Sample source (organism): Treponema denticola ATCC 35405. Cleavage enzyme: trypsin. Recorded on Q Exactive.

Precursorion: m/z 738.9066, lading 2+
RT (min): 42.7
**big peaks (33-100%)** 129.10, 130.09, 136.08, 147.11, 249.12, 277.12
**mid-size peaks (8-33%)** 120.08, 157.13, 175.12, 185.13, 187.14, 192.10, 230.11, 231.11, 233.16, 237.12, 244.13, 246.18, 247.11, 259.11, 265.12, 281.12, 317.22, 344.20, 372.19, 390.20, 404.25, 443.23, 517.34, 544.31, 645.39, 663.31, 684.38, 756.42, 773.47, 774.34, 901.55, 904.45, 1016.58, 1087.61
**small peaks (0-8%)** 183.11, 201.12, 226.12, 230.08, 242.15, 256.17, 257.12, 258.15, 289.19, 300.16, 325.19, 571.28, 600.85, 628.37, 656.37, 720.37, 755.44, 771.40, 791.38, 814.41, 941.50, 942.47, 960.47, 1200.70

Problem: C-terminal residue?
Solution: The residue is lysine (K).

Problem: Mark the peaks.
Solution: 147.11: y(1), 246.18: y(2), 317.22: y(3), 404.25: y(4), 517.34: y(5), 645.39: y(6), 901.55: y(8), 1016.58: y(9), 1087.61: y(10), 544.31: y(10)^2, 1200.70: y(11), 600.85: y(11)^2, 277.12: b(2), 390.20: b(3), 960.47: b(8), 129.10: y(1)-18, 130.09: y(1)-17, 628.37: y(6)-17, 755.44: y(7)-18, 756.42: y(7)-17, 259.11: b(2)-18, 372.19: b(3)-18, 443.23: b(4)-18, 814.41: b(7)-18, 942.47: b(8)-18, 249.12: a(2), 157.13: internal IA-28, 183.11: internal IS-18, 185.13: internal IA, 201.12: internal IS, 242.15: internal QI, 244.13: internal DK, 257.12: internal QQ, 258.15: internal SAV, 300.16: internal IAD, 120.08: immonium F

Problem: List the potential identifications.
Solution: EFIADKQQISAVK (99%)

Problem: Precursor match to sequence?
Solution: The theoretical m/z is 738.9065, which gives an error of +0.2 ppm.

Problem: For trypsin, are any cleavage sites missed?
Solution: 1 found, after K6.

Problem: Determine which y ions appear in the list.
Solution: y1, y2, y3, y4, y5, y6, y8, y9, y10 and y11.

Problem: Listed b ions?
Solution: b2, b3 and b8.